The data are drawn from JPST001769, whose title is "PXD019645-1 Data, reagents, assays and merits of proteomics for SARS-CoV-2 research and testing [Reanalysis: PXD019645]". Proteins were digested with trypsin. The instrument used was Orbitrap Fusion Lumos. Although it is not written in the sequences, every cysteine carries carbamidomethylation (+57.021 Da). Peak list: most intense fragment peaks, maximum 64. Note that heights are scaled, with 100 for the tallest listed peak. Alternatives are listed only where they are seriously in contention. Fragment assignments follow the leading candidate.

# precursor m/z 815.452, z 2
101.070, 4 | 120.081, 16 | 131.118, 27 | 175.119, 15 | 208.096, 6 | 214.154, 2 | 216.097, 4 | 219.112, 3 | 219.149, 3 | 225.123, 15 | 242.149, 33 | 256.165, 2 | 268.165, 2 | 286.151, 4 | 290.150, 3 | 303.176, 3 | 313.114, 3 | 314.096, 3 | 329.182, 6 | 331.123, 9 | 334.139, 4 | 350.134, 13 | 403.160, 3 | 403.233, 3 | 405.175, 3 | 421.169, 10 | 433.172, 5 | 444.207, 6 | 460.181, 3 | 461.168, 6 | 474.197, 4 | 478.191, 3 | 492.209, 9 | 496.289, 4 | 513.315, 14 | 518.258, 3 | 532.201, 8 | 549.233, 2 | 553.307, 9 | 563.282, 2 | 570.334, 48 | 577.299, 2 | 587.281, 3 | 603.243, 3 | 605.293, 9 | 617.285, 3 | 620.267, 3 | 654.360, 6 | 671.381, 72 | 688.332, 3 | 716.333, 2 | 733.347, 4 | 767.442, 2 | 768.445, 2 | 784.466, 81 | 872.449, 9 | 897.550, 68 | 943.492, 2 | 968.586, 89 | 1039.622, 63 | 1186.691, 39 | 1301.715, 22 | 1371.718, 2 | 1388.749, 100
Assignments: 1388.749 [y13]; 968.586 [y9]; 784.466 [y7]; 671.381 [y6]; 897.550 [y8]; 1039.622 [y10]; 570.334 [y5]; 1186.691 [y11]; 242.149 [b2]; 1301.715 [y12]; 120.081 [imm(F)]; 225.123 [b2-NH3]; 175.119 [y1]; 513.315 [y4]; 350.134 [int SDF]; 421.169 [int SDFA]; 553.307 [y5-NH3]; 331.123 [int QSD]; 329.182 [b3]; 444.207 [b4]; 654.360 [y6-NH3]; 286.151 [y2-NH3]; 733.347 [b7]; 101.070 [imm(Q)]; 334.139 [int DFA]; 496.289 [y4-NH3]; 216.097 [int QS]; 303.176 [y2]; 219.112 [int FA]; 290.150 [int FAA]; 403.233 [int FAAL]; 478.191 [int QSDF]; 313.114 [int QSD-H2O]; 405.175 [int DFAA]; 268.165 [int GPL]; 767.442 [y7-NH3]; 256.165 [int AAL]; 214.154 [a2]; 1371.718 [y13-NH3]
Call: LQSDFAALLTGPLQR (confident, 99%)
Modifications: none
Share of listed intensity explained: 86%
Backbone bonds with an ion: 12 of 14
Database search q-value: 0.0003
Observed mass: 1628.889 Da
Residues the ladder does not order: L1-Q2, P12-L13